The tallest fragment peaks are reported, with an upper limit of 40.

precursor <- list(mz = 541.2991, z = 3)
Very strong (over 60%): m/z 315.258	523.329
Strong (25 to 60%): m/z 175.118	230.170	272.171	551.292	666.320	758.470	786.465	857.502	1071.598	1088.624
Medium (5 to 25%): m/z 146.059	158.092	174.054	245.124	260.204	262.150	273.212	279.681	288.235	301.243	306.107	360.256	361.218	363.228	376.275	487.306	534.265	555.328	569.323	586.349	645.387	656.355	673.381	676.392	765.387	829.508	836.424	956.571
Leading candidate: [TMT6plex]-RAESLAVDW[Trp->Kynurenin]VSR - 90%
Chemical formula: C67[13C]4H117N20[15N]O22; Calculated monoisotopic mass: 1620.8787 Da; Mass error: -2.0 ppm; Intensity explained: 55%; Bonds covered: 9 of 11; Protein match: Low-density lipoprotein receptor-related protein 2 (Lrp2, A2ARV4); Location: 3273-3284; Organism: Mus musculus; Neutral mass: 1620.875 Da; Residues the ladder does not order: R1-E3
Labelled peaks:
mz,ion
857.502,b6
1071.598,b8
551.292,y4
758.470,a5
175.118,y1
666.320,y5
230.170,cleaved tag
786.465,b5
673.381,b4
656.355,b4-NH3
765.387,y6
836.424,y7
829.508,a6
645.387,a4
534.265,y4-NH3
586.349,b3
569.323,b3-NH3
956.571,b7
361.218,y3
158.092,y1-NH3
306.107,int. DW[Trp->Kynurenin]
245.124,y2-NH3
262.150,y2

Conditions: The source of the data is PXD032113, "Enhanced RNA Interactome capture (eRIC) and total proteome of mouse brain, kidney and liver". Sample source (organism): Mus musculus. Protein digestion was performed with trypsin. Spectrometer: Orbitrap Fusion Lumos.